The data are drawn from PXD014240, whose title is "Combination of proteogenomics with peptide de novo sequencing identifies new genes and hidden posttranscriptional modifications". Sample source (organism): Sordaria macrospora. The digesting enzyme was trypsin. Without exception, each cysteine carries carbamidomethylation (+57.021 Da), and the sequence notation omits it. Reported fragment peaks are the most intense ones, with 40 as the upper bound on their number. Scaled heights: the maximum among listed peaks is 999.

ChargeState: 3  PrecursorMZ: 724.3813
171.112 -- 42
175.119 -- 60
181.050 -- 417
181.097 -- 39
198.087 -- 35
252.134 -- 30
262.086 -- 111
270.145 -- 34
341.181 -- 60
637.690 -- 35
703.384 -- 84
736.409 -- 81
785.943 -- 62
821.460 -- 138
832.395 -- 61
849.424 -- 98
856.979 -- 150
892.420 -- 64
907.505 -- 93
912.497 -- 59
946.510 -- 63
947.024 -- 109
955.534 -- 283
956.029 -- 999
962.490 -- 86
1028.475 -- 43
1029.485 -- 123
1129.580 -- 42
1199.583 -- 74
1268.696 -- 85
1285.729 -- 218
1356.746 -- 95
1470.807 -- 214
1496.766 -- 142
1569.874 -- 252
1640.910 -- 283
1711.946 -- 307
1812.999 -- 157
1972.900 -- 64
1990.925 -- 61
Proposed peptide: GGM[+15.9949]PTAAVNAPLILPEEYRR
Probability correct: 99%
PTMs: oxidation on M3; Precursor error: +0.7 ppm; Intensity explained: 45%; Bond coverage: 9 of 19; Protein match: D-3-phosphoglycerate dehydrogenase (SMACR_03452, A0A8S8ZXM4); Measured neutral mass: 2170.122 Da; Residues whose order the peaks leave open: G1-M3, N9-A10, P11-L14, P15-R19
Peak assignments:
171.112: int(AV)
175.119: y1
198.087: b3-CH4SO
252.134: int(PTA-H2O)
262.086: b3
270.145: int(PTA)
341.181: int(PTAA)
832.395: y6-NH3
849.424: y6
947.024: y17-NH3++
955.534: y17++
1268.696: y10-NH3
1285.729: y10
1470.807: y12
1569.874: y13
1640.910: y14
1711.946: y15
1812.999: y16